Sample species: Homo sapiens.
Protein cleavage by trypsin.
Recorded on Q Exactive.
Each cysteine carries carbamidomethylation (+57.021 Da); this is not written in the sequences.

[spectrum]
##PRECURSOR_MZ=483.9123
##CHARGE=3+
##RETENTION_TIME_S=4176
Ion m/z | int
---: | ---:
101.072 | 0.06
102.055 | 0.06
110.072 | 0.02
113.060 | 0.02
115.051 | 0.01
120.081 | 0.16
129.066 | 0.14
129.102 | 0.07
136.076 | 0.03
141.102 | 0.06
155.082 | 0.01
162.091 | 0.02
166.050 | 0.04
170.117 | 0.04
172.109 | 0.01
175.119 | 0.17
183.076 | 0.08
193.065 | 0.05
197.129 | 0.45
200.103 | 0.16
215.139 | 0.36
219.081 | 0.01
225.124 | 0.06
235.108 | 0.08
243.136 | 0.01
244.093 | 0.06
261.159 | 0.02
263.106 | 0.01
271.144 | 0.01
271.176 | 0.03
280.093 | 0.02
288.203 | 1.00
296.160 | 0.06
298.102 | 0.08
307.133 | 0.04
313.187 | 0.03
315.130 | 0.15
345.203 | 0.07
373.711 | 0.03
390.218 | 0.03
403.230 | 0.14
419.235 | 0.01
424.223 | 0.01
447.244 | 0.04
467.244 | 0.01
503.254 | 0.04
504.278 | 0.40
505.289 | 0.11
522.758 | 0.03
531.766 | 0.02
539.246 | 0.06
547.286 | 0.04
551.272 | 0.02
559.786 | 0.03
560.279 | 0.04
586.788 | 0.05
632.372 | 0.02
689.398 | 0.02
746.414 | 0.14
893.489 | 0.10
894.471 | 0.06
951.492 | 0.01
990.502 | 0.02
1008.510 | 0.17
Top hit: EIAQDFK(glut)TDLR (0.90)
Modified residues: glutarylation on K7; Calculated monoisotopic mass: 1448.7147 Da; Mass error: +0.2 ppm; Cleavages seen: 8 of 10; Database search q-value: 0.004; Residues the ladder does not order: E1-I2, A3-Q4
Fragment ions:
m/z 175.12: y1
m/z 288.20: y2
m/z 403.23: y3
m/z 504.28: y4
m/z 746.41: y5
m/z 373.71: y5(2+)
m/z 893.49: y6
m/z 447.24: y6(2+)
m/z 1008.51: y7
m/z 243.14: b2
m/z 271.18: y2-NH3
m/z 990.50: y7-H2O
m/z 559.79: y8-H2O(2+)
m/z 560.28: y8-NH3(2+)
m/z 225.12: b2-H2O
m/z 296.16: b3-H2O
m/z 424.22: b4-H2O
m/z 539.25: b5-H2O
m/z 102.06: a1
m/z 215.14: a2
m/z 172.11: internal-AQ-CO
m/z 200.10: internal-AQ
m/z 235.11: internal-DF-CO
m/z 244.09: internal-QD
m/z 263.11: internal-DF
m/z 313.19: internal-IAQ
m/z 315.13: internal-AQD
m/z 101.07: Imm-Q
m/z 120.08: Imm-F